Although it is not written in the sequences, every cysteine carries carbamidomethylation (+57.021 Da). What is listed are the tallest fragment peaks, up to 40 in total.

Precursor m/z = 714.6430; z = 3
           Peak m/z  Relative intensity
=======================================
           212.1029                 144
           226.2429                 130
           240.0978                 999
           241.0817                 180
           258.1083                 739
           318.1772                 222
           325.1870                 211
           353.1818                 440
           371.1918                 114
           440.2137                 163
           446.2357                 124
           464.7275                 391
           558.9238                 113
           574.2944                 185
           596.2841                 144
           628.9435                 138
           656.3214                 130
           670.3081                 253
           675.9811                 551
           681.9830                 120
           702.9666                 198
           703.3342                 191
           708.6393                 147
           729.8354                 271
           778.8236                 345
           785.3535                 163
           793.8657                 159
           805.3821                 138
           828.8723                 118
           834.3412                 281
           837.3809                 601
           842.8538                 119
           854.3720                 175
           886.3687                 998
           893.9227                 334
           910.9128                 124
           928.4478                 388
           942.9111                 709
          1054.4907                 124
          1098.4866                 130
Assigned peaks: [(318.1772, "y(3)"), (446.2357, "y(4)"), (574.2944, "y(5)"), (703.3342, "y(6)"), (928.4478, "y(8)"), (464.7275, "y(8)^2"), (778.8236, "y(13)^2"), (842.8538, "y(14)^2"), (886.3687, "y(15)^2"), (942.9111, "y(16)^2"), (628.9435, "y(16)^3"), (258.1083, "b(2)"), (371.1918, "b(3)"), (1054.4907, "y(10)-H3PO4"), (656.3214, "y(12)-H3PO4^2"), (729.8354, "y(13)-H3PO4^2"), (793.8657, "y(14)-H3PO4^2"), (834.3412, "y(14)-NH3^2"), (837.3809, "y(15)-H3PO4^2"), (854.3720, "y(15)-CH4SO^2"), (893.9227, "y(16)-H3PO4^2"), (910.9128, "y(16)-CH4SO^2"), (240.0978, "b(2)-H2O"), (241.0817, "b(2)-NH3"), (353.1818, "b(3)-H2O"), (440.2137, "b(4)-H2O"), (681.9830, "precursor-H3PO4^3"), (708.6393, "precursor-H2O^3")]
Matches:
1) EQLSQM[+15.9949]EKGS[+79.9663]PQEQQGNK	near certain, 99%
Modifications: oxidation on M6 and phosphorylation on S10
Elemental formula: C82H137N26O37PS
Calculated mass: 2140.9096 Da
Precursor error: -1.1 ppm
Bonds covered: 9 of 17
Measured neutral mass: 2140.907 Da
Stretches of unproven order: E1-Q2, M6-S10, P11-Q12, G16-K18

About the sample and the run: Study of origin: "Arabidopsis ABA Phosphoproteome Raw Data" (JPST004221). Biological source: Arabidopsis thaliana. Experimental condition: strain: Col-0; genotype: wild type; material: root; treatment: abscisic acid (ABA); dose: 50 µM; time: 0 min; extract: phosphopeptide enrichment (HAMMOC). Digest: trypsin. The mass spectrometer used was Q Exactive, with HCD as the fragmentation method.